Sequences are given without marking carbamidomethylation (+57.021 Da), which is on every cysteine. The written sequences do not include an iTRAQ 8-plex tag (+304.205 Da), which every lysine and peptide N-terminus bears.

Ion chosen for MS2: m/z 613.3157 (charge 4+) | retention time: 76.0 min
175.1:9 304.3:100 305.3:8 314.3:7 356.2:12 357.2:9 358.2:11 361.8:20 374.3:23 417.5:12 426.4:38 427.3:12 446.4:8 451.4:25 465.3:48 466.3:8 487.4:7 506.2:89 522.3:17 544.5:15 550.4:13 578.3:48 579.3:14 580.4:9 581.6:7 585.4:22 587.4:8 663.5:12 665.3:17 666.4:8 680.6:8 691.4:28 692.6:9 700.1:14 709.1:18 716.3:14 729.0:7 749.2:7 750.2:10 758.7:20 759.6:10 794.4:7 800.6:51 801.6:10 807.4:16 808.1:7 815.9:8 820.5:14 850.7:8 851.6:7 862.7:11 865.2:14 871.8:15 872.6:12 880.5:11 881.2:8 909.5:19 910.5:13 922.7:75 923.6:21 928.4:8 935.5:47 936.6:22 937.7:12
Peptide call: CLLEDVFFRDEDYIRR (confidence 99%)
Molecular formula: C102[13C]7H168N29[15N]O32S | Theoretical neutral mass: 2449.2367 Da | Intensity explained: 60% | Bond coverage: 10 of 15 | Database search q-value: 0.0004 | Measured neutral mass: 2449.234 Da | Order not shown by the fragments: F7-D10, Y13-R15
Fragment annotation: y1 175.1; y4^2+ 304.3; y5^2+ 361.8; y10^2+ 709.1; y11^2+ 758.7; y11^3+ 506.2; y12^2+ 815.9; y13^2+ 880.5; b1 465.3; b2 578.3; b3 691.4; b4 820.5; b5 935.5; b10^2+ 800.6; b11^2+ 865.2; b12^2+ 922.7; y2-17 314.3; a2 550.4; a3 663.5; y6^2+ or y3-18 426.4; b1 13C 466.3; b2 13C 579.3; b5 13C 936.6

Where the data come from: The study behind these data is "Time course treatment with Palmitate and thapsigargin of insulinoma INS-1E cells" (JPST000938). The specimen is from Rattus rattus. Experimental condition: material: INS-1E insulinoma cells; strain: INS-1E. Enzyme used for proteolysis: trypsin. How were the spectra acquired? On LTQ Orbitrap Velos, using CID. Fragment masses are of low resolution, good to about 0.5 m/z.